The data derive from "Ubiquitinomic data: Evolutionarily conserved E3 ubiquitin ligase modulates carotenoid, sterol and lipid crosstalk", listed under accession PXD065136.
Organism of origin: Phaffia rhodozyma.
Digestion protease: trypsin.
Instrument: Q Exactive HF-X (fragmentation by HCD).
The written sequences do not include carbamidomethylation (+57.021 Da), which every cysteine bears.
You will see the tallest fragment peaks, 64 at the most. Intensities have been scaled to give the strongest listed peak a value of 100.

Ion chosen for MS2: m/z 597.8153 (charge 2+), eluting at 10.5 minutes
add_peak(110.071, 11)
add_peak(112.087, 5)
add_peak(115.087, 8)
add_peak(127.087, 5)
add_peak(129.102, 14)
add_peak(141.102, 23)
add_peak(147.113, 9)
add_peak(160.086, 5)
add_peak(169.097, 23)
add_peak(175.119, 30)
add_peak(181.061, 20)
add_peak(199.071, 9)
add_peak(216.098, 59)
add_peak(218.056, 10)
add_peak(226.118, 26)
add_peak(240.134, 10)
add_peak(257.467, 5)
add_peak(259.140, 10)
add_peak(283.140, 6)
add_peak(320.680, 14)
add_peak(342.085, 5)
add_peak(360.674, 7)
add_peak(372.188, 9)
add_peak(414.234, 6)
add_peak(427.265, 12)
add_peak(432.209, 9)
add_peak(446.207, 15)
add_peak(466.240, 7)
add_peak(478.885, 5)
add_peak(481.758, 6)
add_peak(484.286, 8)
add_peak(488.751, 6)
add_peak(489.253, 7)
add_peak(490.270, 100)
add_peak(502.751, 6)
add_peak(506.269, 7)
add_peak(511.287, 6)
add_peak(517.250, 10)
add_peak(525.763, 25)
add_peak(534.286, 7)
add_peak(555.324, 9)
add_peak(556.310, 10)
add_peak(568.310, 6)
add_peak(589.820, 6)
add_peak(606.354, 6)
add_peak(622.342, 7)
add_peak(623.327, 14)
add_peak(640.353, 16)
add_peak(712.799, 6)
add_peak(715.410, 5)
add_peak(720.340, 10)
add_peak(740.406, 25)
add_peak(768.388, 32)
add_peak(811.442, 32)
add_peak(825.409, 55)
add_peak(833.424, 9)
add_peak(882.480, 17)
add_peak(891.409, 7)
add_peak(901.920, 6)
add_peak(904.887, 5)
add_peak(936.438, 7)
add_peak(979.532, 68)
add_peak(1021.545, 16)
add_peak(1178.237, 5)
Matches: {"SQPAAGQASHIK": "99%"}
Modified residues: none; Elemental formula: C50H83N17O17; Intensity explained: 40%; Cleavages seen: 7 of 11; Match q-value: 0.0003; Protein match: NADPH oxidase (A0A0F7SR79); Location: 330-341; Observed mass: 1193.616 Da; Residues whose order the peaks leave open: S1-Q2, G6-Q7, S9-I11
Peak assignments: 110.071 (H immonium) | 129.102 (y1-H2O) | 147.113 (y1) | 199.071 (b2-NH3) | 216.098 (b2) | 240.134 (internal-PAA) | 481.758 (y10-NH3^2) | 484.286 (y4) | 490.270 (y10^2) | 555.324 (y5) | 740.406 (y7) | 811.442 (y8) | 882.480 (y9) | 979.532 (y10)